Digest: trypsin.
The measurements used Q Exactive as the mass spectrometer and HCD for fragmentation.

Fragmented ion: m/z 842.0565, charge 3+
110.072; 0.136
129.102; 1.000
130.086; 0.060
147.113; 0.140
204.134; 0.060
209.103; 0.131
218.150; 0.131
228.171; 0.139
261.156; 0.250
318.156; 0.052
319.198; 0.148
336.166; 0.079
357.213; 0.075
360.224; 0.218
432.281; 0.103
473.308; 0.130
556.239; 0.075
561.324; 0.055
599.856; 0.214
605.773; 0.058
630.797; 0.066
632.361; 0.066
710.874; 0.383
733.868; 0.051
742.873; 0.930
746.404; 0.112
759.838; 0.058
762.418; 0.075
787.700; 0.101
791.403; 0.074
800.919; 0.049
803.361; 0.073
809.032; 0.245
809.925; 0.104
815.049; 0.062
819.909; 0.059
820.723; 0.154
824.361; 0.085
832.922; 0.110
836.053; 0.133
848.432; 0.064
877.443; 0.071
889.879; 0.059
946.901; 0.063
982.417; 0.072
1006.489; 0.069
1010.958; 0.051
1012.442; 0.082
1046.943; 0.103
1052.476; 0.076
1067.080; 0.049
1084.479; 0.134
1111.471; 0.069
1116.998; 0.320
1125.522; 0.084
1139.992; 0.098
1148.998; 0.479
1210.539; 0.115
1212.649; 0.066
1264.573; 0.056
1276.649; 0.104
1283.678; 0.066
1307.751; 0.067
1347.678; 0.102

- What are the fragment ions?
  129.102 is y1-H2O, 130.086 is y1-NH3, 147.113 is y1, 218.150 is y2, 228.171 is b2, 319.198 is y3, 357.213 is b3, 432.281 is y4, 561.324 is y5, 630.797 is b10++, 632.361 is y6, 746.404 is y7, 759.838 is b12++, 809.032 is y20+++, 820.723 is p-CH4SO+++, 824.361 is b13++, 836.053 is p-H2O+++, 877.443 is y8, 889.879 is b14++, 946.901 is b15++, 982.417 is b16++, 1006.489 is y9, 1010.958 is y17++, 1046.943 is b17++, 1052.476 is y18-CH4SO++, 1084.479 is y18++, 1116.998 is y19-CH4SO++, 1139.992 is y19-H2O++, 1148.998 is y19++, 1264.573 is y11

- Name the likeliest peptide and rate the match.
  1. VKEM(ox)NERLEDEEEMNAELTAK (99%)